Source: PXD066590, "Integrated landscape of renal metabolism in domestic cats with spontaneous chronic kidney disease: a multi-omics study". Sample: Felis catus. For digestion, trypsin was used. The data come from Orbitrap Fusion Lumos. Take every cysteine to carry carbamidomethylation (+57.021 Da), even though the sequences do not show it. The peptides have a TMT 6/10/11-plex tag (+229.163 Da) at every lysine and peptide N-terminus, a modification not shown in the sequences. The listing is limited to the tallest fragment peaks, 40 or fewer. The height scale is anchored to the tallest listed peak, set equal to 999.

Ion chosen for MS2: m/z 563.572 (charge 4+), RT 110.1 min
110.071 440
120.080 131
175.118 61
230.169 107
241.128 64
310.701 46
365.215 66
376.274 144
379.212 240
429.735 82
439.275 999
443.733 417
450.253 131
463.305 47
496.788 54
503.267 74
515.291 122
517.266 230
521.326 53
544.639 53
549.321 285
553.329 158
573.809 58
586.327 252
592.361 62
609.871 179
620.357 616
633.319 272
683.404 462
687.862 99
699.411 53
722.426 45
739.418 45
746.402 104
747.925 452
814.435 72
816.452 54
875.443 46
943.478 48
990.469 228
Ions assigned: 439.275 -> y5^2+, 620.357 -> b4, 683.404 -> y9^2+, 747.925 -> y10^2+, 110.071 -> immonium H, 443.733 -> b6^2+, 549.321 -> b3, 379.212 -> b5^2+, 517.266 -> b7^2+, 609.871 -> y8^2+, 553.329 -> y7^2+, 376.274 -> y1, 120.080 -> immonium F, 450.253 -> b2, 230.169 -> intact tag, 687.862 -> b10^2+, 592.361 -> a4, 573.809 -> b8^2+, 496.788 -> y6^2+, 521.326 -> a3, 310.701 -> y3^2+
Rank 1: GYVAHEFILDTRPFK
ID confidence: 99%
Modifications: only the fixed ones; Elemental formula: C101[13C]8H165N23[15N]2O26; Calculated monoisotopic mass: 2250.2567 Da; Matched intensity: 75%; Backbone bonds with an ion: 11 of 14; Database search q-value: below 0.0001; Protein's organism: Felis catus; Precursor neutral mass: 2250.259 Da; Order not shown by the fragments: G1-Y2, T11-R12, P13-F14